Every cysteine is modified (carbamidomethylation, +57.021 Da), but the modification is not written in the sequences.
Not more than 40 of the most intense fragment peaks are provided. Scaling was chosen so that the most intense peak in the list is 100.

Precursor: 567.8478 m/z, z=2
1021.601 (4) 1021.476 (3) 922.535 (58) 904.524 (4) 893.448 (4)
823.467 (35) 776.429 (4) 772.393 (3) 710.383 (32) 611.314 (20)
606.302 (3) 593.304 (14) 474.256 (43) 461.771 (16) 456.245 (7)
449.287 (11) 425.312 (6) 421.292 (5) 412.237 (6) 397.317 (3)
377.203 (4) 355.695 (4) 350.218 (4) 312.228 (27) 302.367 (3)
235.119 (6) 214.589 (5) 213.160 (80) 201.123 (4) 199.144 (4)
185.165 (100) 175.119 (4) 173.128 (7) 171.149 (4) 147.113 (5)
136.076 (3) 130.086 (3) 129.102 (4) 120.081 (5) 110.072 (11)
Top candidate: LVVIVHPTEK
Probability: 99%
Elemental formula: C53H91N13O14
Theoretical neutral mass: 1133.6808 Da
Precursor mass error: +0.2 ppm
Backbone bonds with an ion: 8 of 9
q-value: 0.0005
Residues whose order the peaks leave open: T8-E9
Interpreted peaks:
  147.113 y1+
  377.203 y3+
  474.256 y4+
  611.314 y5+
  710.383 y6+
  355.695 y6++
  823.467 y7+
  412.237 y7++
  922.535 y8+
  461.771 y8++
  1021.601 y9+
  213.160 b2+
  312.228 b3+
  425.312 b4+
  129.102 y1-H2O+
  130.086 y1-NH3+
  456.245 y4-H2O+
  593.304 y5-H2O+
  904.524 y8-H2O+
  185.165 a2+
  397.317 a4+
  171.149 internal-VV-CO
  199.144 internal-VV
  235.119 internal-HP
  350.218 internal-IVH
  449.287 internal-VIVH
  110.072 imm(H)

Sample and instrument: The sample comes from Legionella pneumophila. For digestion, trypsin was used. Fragment spectra were generated by HCD and measured on Q Exactive.